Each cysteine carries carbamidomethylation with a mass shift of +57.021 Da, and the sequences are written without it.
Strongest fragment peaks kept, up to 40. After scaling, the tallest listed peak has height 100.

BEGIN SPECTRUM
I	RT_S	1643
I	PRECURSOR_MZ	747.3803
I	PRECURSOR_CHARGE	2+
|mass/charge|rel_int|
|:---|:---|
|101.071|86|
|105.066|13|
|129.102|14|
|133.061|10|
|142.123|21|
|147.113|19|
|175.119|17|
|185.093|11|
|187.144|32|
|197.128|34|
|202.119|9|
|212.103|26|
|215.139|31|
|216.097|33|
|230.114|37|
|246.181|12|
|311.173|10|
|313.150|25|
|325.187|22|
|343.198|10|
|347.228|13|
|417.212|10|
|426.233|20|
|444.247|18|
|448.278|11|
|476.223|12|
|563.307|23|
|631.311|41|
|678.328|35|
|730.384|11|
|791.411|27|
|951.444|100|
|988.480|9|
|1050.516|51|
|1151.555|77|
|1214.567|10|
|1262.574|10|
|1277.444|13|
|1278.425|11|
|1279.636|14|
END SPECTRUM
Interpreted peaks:
m/z 101.071: immonium Q
m/z 129.102: y1-18
m/z 147.113: y1
m/z 187.144: a2
m/z 197.128: b2-18
m/z 202.119: int(TQ-28)
m/z 212.103: int(TQ-18)
m/z 215.139: b2
m/z 230.114: int(TQ)
m/z 246.181: y2
m/z 325.187: b3-18
m/z 343.198: b3
m/z 347.228: y3
m/z 426.233: b4-18
m/z 444.247: b4
m/z 448.278: y4
m/z 476.223: y8(2+)
m/z 563.307: y5
m/z 631.311: y11-18(2+)
m/z 678.328: y6
m/z 791.411: y7
m/z 951.444: y8
m/z 1050.516: y9
m/z 1151.555: y10
m/z 1262.574: y11-17
m/z 1279.636: y11
Putative peptide: LTQTVCLDDTTVK
Certainty: almost certain
Alternatives: none
Molecular formula: C62H108N16O24S; Monoisotopic mass: 1492.7443 Da; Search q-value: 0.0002; Neutral mass: 1492.746 Da; Peptide ends: one end was not made by the enzyme

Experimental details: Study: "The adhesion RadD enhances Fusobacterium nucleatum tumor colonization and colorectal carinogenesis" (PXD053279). Organism: Homo sapiens. Conditions of this sample: strain: HCT116 (prey membrane proteins); material: streptavidin pull-down eluate; genotype: radD deletion F. nucleatum bait; treatment: bait: biotinylated F. nucleatum membrane proteins. Digest: trypsin. The mass spectrometer used was Q Exactive HF, with HCD as the fragmentation method.